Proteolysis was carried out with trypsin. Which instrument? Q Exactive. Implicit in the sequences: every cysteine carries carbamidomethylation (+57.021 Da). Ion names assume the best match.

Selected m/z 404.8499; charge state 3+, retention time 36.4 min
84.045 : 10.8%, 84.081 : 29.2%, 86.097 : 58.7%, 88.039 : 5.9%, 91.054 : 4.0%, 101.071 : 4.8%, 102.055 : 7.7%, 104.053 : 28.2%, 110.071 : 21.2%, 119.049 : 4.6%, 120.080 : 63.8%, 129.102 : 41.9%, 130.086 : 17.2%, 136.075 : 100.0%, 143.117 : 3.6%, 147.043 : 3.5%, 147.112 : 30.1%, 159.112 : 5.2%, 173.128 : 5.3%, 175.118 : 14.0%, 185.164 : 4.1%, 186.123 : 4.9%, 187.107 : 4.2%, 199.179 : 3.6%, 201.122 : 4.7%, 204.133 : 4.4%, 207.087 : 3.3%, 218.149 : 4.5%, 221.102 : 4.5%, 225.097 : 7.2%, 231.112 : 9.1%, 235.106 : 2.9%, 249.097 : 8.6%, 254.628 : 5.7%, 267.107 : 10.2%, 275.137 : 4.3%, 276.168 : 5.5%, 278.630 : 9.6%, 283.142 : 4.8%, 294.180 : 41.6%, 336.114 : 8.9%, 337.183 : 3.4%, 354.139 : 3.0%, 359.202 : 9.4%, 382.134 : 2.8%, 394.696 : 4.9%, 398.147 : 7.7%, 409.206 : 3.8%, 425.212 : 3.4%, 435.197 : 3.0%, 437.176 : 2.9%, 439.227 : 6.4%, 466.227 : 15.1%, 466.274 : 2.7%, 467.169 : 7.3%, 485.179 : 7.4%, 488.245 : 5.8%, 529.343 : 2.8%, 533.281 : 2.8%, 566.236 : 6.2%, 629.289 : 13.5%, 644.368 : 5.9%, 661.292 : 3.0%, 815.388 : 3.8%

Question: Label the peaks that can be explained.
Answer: 147.112: y(1), 294.180: y(2), 409.206: y(3), 466.227: y(4), 629.289: y(5), 815.388: y(7), 398.147: b(3), 485.179: b(4), 129.102: y(1)-H2O, 130.086: y(1)-NH3, 276.168: y(2)-H2O, 467.169: b(4)-H2O, 566.236: b(5)-H2O, 159.112: SV-CO internal, 187.107: SV internal, 207.087: HS-H2O internal, 225.097: HS internal, 249.097: EH-H2O internal, 267.107: EH internal, 354.139: EHS internal, 84.045: immonium E-H2O, 84.081: immonium K-NH3, 88.039: immonium D, 102.055: immonium E, 104.053: immonium M, 110.071: immonium H, 120.080: immonium F, 136.075: immonium Y

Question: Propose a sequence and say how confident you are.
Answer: MEHSVYGDFK, 0.99

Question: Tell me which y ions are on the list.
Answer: y1, y2, y3, y4, y5 and y7.

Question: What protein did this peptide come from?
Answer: Glycine N-methyltransferase (GNMT, A0A671WPK4), residues 265 to 274.

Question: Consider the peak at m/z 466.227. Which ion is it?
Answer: m/z 466.227: y(4), the last 4 residues (GDFK), charge 1+.